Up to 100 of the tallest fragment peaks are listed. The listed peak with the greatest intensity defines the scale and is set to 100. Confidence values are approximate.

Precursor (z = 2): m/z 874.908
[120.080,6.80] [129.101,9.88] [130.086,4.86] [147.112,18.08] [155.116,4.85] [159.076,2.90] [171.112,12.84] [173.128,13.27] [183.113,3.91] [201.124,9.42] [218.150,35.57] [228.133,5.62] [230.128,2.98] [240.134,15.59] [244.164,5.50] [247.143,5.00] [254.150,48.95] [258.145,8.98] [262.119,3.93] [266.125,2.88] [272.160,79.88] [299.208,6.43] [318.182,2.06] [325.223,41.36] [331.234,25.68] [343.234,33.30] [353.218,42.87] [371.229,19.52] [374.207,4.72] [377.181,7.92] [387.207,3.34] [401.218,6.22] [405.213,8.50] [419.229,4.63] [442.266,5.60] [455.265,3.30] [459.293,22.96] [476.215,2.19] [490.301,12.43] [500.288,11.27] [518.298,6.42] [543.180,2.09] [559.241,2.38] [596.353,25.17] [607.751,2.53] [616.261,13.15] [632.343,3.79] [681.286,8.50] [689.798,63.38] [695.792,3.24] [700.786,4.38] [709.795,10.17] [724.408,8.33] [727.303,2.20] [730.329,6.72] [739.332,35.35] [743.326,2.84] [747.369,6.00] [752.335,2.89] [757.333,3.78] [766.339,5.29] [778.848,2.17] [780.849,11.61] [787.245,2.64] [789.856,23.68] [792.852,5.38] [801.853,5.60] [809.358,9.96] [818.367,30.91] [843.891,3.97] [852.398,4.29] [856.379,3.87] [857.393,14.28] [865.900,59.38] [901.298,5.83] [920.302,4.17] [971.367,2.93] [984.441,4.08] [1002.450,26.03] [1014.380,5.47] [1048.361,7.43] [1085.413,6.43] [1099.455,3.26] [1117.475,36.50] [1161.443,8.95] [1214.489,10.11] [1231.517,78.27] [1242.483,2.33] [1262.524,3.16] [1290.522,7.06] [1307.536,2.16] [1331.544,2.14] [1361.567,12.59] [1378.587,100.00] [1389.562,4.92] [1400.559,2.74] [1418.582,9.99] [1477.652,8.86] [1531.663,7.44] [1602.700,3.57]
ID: LGTVFNDEC[+45.9877]QHQLAK - near certain
Theoretical neutral mass: 1747.8022 Da; Share of listed intensity explained: 84%; Bond coverage: 13 of 14; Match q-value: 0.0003; Protein match: GLOBIN domain-containing protein (HPBE_LOCUS23787, A0A183GM68); Species: Heligmosomoides polygyrus; Residues the ladder does not order: E8-C9
Peak annotations:
mz,ion
1378.587,y11
272.160,b3
1231.517,y10
689.798,y11 2+
865.900,precursor-H2O 2+
254.150,b3-H2O
353.218,b4-H2O
1117.475,y9
218.150,y2
739.332,y12 2+
343.234,a4
818.367,y14 2+
1002.450,y8
331.234,y3
596.353,y5
789.856,y13 2+
459.293,y4
371.229,b4
147.112,y1
240.134,internal GTV-H2O
616.261,y10 2+
171.112,b2
1361.567,y11-NH3
490.301,a5
780.849,y13-H2O 2+
500.288,b5-H2O
709.795,b12 2+
1214.489,y10-NH3
1418.582,b12
809.358,y14-H2O 2+
129.101,y1-H2O
201.124,y2-NH3
258.145,internal GTV
1477.652,y12
405.213,internal GTVF
681.286,y11-NH3 2+
724.408,y6
1531.663,b13
1290.522,b11
120.080,immonium F
518.298,b5
747.369,b7
442.266,y4-NH3
801.853,b14 2+
244.164,a3
792.852,b14-H2O 2+
766.339,b13 2+
247.143,internal VF
130.086,y1-NH3
700.786,b12-H2O 2+
984.441,y8-H2O
262.119,internal FN
856.379,y7-NH3
632.343,b6
757.333,b13-H2O 2+
1602.700,b14
1099.455,y9-H2O
1262.524,a11
159.076,internal GT
266.125,internal QH
1400.559,b12-H2O
607.751,y10-NH3 2+
559.241,y9 2+
476.215,internal VFND
543.180,internal C[+45.9877]QHQ

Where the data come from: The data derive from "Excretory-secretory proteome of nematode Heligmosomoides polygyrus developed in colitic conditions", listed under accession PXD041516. Origin (species): Heligmosomoides polygyrus bakeri. The peptides result from digestion with trypsin. Data acquired on LTQ Orbitrap Elite.